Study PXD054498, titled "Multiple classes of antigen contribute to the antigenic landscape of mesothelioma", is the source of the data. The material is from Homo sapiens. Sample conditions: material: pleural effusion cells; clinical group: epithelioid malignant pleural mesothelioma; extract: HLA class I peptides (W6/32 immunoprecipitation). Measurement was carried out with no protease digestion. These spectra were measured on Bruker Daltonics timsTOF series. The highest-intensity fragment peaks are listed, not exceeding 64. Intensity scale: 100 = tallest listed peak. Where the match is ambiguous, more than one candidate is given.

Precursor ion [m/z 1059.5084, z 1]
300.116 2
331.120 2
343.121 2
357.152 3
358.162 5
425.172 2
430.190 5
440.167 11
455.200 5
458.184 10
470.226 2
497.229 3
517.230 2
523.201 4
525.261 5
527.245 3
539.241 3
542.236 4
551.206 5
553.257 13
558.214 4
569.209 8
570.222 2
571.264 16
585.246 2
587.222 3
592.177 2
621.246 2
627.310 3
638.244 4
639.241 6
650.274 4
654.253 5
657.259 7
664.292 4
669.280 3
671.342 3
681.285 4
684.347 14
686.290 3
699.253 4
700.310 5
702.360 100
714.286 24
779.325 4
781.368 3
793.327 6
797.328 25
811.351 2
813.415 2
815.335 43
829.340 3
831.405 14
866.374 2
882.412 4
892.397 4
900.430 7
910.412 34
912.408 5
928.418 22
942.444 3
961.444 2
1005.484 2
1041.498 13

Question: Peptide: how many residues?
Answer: Length: 10 residues.

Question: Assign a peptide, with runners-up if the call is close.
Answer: VEEPSDGTIL (secure, 99%)

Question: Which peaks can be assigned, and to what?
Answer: 702.360 [y7]; 831.405 [y8]; 358.162 [b3]; 455.200 [b4]; 542.236 [b5]; 657.259 [b6]; 714.286 [b7]; 815.335 [b8]; 928.418 [b9]; 684.347 [y7-H2O]; 942.444 [y9-H2O]; 639.241 [b6-H2O]; 797.328 [b8-H2O]; 910.412 [b9-H2O]; 686.290 [a7]; 900.430 [a9]; 1041.498 [precursor-H2O]; 300.116 [int PSD]; 458.184 [int PSDGT]; 571.264 [int PSDGTI]